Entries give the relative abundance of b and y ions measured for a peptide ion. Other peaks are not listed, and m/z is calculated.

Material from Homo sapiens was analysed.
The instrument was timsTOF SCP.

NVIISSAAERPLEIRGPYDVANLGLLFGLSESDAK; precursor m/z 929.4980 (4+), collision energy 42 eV
mass=440.287;height=250 <b4>
mass=477.232;height=999 <y9^2+>
mass=549.251;height=838 <y5>
mass=749.368;height=612 <y7>
mass=806.389;height=620 <y8>
mass=953.457;height=709 <y9>
mass=1268.680;height=685 <b24^2+>

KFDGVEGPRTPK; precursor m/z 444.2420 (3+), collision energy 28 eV
mass=276.171;height=500 <b2>
mass=328.198;height=624 <y6^2+>
mass=367.179;height=782 <b7^2+>
mass=391.198;height=608 <b3>
mass=392.719;height=934 <y7^2+>
mass=442.253;height=445 <y8^2+>
mass=448.219;height=440 <b4>
mass=470.764;height=912 <y9^2+>
mass=493.756;height=733 <b9^2+>
mass=501.314;height=244 <y4>
mass=528.278;height=434 <y10^2+>
mass=544.280;height=375 <b10^2+>
mass=547.287;height=554 <b5>
mass=592.807;height=185 <b11^2+>
mass=598.367;height=662 <y5>
mass=601.812;height=999 <y11^2+>
mass=655.389;height=472 <y6>
mass=676.330;height=418 <b6>
mass=733.352;height=233 <b7>
mass=784.431;height=516 <y7>
mass=940.521;height=288 <y9>

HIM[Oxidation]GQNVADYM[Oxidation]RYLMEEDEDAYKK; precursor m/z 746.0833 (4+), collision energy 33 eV
mass=349.158;height=765 <b6^2+>
mass=398.186;height=403 <b3>
mass=398.692;height=999 <b7^2+>
mass=434.706;height=952 <y7^2+>
mass=499.227;height=280 <y8^2+>
mass=563.749;height=736 <y9^2+>
mass=583.266;height=304 <b5>
mass=624.335;height=333 <y5>
mass=697.309;height=549 <b6>
mass=724.824;height=333 <b12^2+>
mass=753.378;height=275 <y6>
mass=868.405;height=386 <y7>
mass=918.911;height=321 <y14^2+>
mass=982.441;height=391 <b9>
mass=992.939;height=502 <b16^2+>
mass=1057.956;height=257 <y16^2+>
mass=1093.474;height=438 <y17^2+>

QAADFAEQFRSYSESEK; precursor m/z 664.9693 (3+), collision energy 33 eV
mass=363.187;height=468 <y3>
mass=386.167;height=408 <b4>
mass=492.230;height=344 <y4>
mass=566.767;height=395 <y9^2+>
mass=579.262;height=298 <y5>
mass=630.796;height=608 <y10^2+>
mass=695.318;height=659 <y11^2+>
mass=730.836;height=455 <y12^2+>
mass=742.325;height=336 <y6>
mass=804.370;height=519 <y13^2+>
mass=861.884;height=442 <y14^2+>
mass=897.402;height=999 <y15^2+>
mass=932.921;height=387 <y16^2+>

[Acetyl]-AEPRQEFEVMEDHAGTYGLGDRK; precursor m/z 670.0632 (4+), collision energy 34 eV
mass=243.098;height=181 <b2>
mass=294.677;height=317 <y5^2+>
mass=303.214;height=184 <y2>
mass=323.188;height=287 <y6^2+>
mass=377.180;height=549 <b6^2+>
mass=404.719;height=386 <y7^2+>
mass=418.241;height=108 <y3>
mass=450.714;height=305 <b7^2+>
mass=475.262;height=893 <y4>
mass=483.754;height=193 <y9^2+>
mass=496.251;height=170 <b4>
mass=519.272;height=110 <y10^2+>
mass=587.802;height=296 <y11^2+>
mass=588.346;height=188 <y5>
mass=624.310;height=202 <b5>
mass=630.290;height=220 <b10^2+>
mass=645.315;height=172 <y12^2+>
mass=645.368;height=427 <y6>
mass=709.837;height=285 <y13^2+>
mass=752.325;height=282 <b12^2+>
mass=753.353;height=999 <b6>
mass=775.357;height=374 <y14^2+>
mass=808.431;height=216 <y7>
mass=820.854;height=145 <b13^2+>
mass=824.891;height=505 <y15^2+>
mass=884.883;height=211 <b15^2+>
mass=889.412;height=216 <y16^2+>
mass=900.421;height=195 <b7>
mass=909.479;height=129 <y8>
mass=935.407;height=110 <b16^2+>
mass=962.947;height=168 <y17^2+>
mass=966.500;height=28 <y9>
mass=1016.939;height=186 <b17^2+>
mass=1029.464;height=156 <b8>
mass=1037.537;height=152 <y10>
mass=1045.450;height=227 <b18^2+>
mass=1128.532;height=76 <b9>
mass=1169.548;height=51 <y20^2+>
mass=1174.596;height=23 <y11>
mass=1188.016;height=218 <b21^2+>
mass=1259.573;height=154 <b10>
mass=1289.623;height=124 <y12>

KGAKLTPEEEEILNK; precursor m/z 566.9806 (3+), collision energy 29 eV
mass=261.156;height=878 <y2>
mass=300.197;height=999 <b6^2+>
mass=348.724;height=830 <b7^2+>
mass=374.240;height=500 <y3>
mass=385.256;height=310 <b4>
mass=413.245;height=891 <b8^2+>
mass=477.766;height=385 <b9^2+>
mass=487.324;height=601 <y4>
mass=498.340;height=547 <b5>
mass=542.288;height=857 <b10^2+>
mass=550.777;height=938 <y9^2+>
mass=599.388;height=722 <b6>
mass=601.301;height=810 <y10^2+>
mass=606.809;height=837 <b11^2+>
mass=616.366;height=560 <y5>
mass=663.351;height=716 <b12^2+>
mass=719.893;height=823 <b13^2+>
mass=721.891;height=871 <y12^2+>
mass=745.409;height=472 <y6>
mass=757.409;height=364 <y13^2+>
mass=776.914;height=932 <b14^2+>
mass=785.920;height=675 <y14^2+>
mass=825.483;height=628 <b8>
mass=874.452;height=405 <y7>
mass=954.525;height=61 <b9>
mass=1003.494;height=560 <y8>
mass=1100.547;height=398 <y9>
mass=1201.595;height=175 <y10>
mass=1212.611;height=297 <b11>
mass=1314.679;height=439 <y11>

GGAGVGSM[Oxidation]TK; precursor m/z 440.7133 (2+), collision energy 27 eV
mass=395.196;height=394 <y3>
mass=482.228;height=466 <y4>
mass=539.249;height=999 <y5>
mass=638.318;height=327 <y6>
mass=695.339;height=893 <y7>
mass=766.376;height=168 <y8>

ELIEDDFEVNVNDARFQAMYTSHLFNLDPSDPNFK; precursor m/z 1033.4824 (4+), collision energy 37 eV
mass=243.134;height=590 <b2>
mass=485.261;height=181 <b4>
mass=505.277;height=456 <y4>
mass=600.288;height=345 <b5>
mass=715.314;height=502 <b6>
mass=804.389;height=298 <y7>
mass=919.416;height=573 <y8>
mass=991.425;height=631 <b8>
mass=1032.500;height=999 <y9>
mass=1303.605;height=713 <b11>
mass=1417.648;height=123 <b12>

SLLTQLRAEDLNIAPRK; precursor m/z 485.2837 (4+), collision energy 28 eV
mass=400.267;height=567 <y3>
mass=471.304;height=679 <y4>
mass=584.388;height=727 <y5>
mass=698.407;height=975 <y12^2+>
mass=762.436;height=999 <y13^2+>
mass=926.542;height=208 <y8>

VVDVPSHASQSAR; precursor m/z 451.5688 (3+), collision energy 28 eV
mass=314.171;height=191 <b3>
mass=378.691;height=336 <y7^2+>
mass=422.207;height=339 <y8^2+>
mass=470.733;height=999 <y9^2+>
mass=520.268;height=357 <y10^2+>
mass=548.279;height=248 <y5>
mass=577.781;height=315 <y11^2+>
mass=619.316;height=285 <y6>
mass=734.383;height=160 <b7>
mass=756.375;height=160 <y7>
mass=805.420;height=130 <b8>
mass=843.407;height=279 <y8>
mass=940.460;height=251 <y9>